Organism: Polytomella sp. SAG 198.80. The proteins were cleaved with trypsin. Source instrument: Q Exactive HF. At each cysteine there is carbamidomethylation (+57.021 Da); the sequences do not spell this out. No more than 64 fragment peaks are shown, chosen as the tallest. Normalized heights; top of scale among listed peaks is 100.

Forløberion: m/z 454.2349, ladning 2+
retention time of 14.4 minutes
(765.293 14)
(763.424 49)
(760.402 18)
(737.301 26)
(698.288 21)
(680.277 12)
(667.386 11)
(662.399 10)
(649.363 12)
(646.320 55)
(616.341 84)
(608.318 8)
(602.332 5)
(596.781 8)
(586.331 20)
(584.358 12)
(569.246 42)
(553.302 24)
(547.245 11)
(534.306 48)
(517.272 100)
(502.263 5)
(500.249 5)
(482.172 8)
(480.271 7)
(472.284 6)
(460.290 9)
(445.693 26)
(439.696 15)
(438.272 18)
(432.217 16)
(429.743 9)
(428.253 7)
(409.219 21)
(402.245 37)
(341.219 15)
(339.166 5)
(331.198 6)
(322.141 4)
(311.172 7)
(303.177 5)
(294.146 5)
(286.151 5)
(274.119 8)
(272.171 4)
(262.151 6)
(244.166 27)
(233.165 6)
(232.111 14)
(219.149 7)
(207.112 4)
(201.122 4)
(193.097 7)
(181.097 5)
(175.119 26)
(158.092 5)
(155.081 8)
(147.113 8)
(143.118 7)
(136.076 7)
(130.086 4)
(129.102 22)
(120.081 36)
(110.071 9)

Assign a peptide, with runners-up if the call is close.
GSFVDVQR
How sure: high, 99%

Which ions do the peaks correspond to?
{"120.081": "immonium F", "158.092": "y1-NH3", "175.119": "y1", "274.119": "b3-H2O", "286.151": "y2-NH3", "303.177": "y2", "402.245": "y3", "500.249": "y4-NH3", "517.272": "y4", "616.341": "y5"}

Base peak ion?
The ion y4 gives the peak at m/z 517.272; it corresponds to the last 4 residues (DVQR), charge 1+.